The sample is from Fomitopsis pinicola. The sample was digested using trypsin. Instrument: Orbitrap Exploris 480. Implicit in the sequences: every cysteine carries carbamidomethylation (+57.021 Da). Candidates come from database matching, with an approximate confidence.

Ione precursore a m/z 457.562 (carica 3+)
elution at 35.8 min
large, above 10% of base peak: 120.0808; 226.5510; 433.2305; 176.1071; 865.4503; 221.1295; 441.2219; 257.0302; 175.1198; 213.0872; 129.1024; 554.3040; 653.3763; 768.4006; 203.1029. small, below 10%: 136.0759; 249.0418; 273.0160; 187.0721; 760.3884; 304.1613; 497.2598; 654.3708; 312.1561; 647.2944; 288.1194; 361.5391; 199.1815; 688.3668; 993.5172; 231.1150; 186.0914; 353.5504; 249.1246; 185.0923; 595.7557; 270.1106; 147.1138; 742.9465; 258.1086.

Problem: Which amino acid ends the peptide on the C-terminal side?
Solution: Arginine (R)

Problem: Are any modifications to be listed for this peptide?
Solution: None to report.

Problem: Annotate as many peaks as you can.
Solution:
175.1198	y1+
304.1613	y2+
441.2219	y3+
554.3040	y4+
653.3763	y5+
768.4006	y6+
865.4503	y7+
433.2305	y7++
993.5172	y9+
497.2598	y9++
249.1246	b2+
231.1150	b2-H2O+
221.1295	a2+
185.0923	int(PD-CO)
187.0721	int(EG)
213.0872	int(PD)
258.1086	int(EGA)
270.1106	int(TEG-H2O)
288.1194	int(TEG)
312.1561	int(PDV)
120.0808	F immonium

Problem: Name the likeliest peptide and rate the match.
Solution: FTEGAPDVLHER (prob. 0.99)

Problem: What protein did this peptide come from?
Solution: F-box domain-containing protein (FOMPIDRAFT_1025219, S8DUP3, Fomitopsis schrenkii), residues 279 to 290.